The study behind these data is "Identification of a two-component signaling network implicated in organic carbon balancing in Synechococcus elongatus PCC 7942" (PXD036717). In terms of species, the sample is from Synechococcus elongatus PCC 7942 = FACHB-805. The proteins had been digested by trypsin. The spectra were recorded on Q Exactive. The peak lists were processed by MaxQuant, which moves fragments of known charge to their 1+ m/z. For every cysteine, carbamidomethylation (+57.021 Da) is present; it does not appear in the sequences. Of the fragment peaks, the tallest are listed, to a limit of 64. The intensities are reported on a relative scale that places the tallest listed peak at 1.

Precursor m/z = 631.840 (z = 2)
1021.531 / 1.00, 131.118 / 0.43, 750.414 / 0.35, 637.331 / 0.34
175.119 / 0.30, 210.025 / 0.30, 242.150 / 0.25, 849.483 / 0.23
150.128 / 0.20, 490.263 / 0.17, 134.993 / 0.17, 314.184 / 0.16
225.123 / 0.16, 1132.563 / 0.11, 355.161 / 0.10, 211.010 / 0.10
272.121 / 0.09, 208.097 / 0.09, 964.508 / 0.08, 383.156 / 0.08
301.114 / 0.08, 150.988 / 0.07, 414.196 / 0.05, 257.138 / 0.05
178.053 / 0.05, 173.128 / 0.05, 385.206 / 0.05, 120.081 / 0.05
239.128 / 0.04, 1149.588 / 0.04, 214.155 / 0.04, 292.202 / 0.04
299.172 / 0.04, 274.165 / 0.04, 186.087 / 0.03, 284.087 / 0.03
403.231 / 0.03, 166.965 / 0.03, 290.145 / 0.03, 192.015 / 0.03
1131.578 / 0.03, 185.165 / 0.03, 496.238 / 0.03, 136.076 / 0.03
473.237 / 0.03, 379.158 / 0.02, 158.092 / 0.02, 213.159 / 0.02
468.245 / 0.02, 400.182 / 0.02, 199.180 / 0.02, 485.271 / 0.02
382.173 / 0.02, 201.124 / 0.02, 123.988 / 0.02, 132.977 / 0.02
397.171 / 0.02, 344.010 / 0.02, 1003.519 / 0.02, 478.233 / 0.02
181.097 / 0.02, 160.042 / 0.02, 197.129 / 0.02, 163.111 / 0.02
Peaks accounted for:
y1 +R	175.119
y2 +D	290.145
y3 +L	403.231
y4 +S	490.263
y5 +F	637.331
y6 +L	750.414
y7 +V	849.483
y8 +D	964.508
y9 +G	1021.531
y10 +Q	1149.588
b2 +LQ	242.150
b3 +G	299.172
b4 +D	414.196
y1-17	158.092
y4-17	473.237
y9-18	1003.519
y10-18	1131.578
y10-17	1132.563
b2-17	225.123
b4-17	397.171
b5-17	496.238
a2	214.155
int SL-28	173.128
int VL-28	185.165
int QG	186.087
int SL	201.124
int VL	213.159
int QGD	301.114
int GDVL	385.206
int QGDV	400.182
Imm-F	120.081
Sequences that fit: {"LQGDVLFSLDR": "99%"}
Modifications: none | Monoisotopic mass: 1261.6667 Da | Matched intensity: 61% | Backbone bonds with an ion: 10 of 10 | Measured neutral mass: 1261.665 Da | Order not fixed by the main ion series: none